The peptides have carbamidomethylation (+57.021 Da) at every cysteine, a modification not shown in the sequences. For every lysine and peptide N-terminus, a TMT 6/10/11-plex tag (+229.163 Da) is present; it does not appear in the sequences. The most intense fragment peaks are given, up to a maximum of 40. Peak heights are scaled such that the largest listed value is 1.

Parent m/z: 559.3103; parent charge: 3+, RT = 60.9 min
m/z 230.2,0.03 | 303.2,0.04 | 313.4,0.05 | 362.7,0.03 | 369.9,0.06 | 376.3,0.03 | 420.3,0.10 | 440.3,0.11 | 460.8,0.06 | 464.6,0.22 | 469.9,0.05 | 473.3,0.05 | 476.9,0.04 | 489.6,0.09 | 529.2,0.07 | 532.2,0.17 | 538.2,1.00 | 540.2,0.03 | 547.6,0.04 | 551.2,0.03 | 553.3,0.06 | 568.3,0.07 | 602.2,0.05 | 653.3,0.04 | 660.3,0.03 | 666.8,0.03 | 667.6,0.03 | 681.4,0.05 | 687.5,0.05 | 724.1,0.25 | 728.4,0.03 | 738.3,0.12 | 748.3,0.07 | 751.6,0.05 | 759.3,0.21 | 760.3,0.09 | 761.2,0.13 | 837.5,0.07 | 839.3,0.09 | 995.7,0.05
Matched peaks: b4 724.1, y7 738.3, y4 440.3, y8^2 420.3, b7-H2O^2 489.6, y8 839.3, b5 837.5, y5 568.3, b6-H2O^2 460.8, y7^2 369.9, b10^2 687.5, b12^2 751.6, b6^2 469.9, y6 681.4, b7 995.7, b3 653.3, y3 303.2, y9^2 476.9, b2 540.2, y5-NH3 551.2
Match: M(ox)YIALTGLQHAGR - almost certain
PTMs: oxidation on M1; Molecular formula: C71[13C]4H123N20[15N]O20S; Calculated mass: 1674.9079 Da; Source protein: Complex I assembly factor ACAD9, mitochondrial (ACAD9, Q9H845); Organism: Homo sapiens

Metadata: Taxon: Homo sapiens. Sample conditions: run type: fraction series; material: hiPSC-derived pancreatic endocrine cells and adult pancreatic islets (mixed in TMT pool); extract: basic pH reversed-phase peptide fraction. The peptides result from digestion with trypsin. MS2 spectra: CID, acquired on Orbitrap Fusion. Fragment tolerance: 0.5 m/z.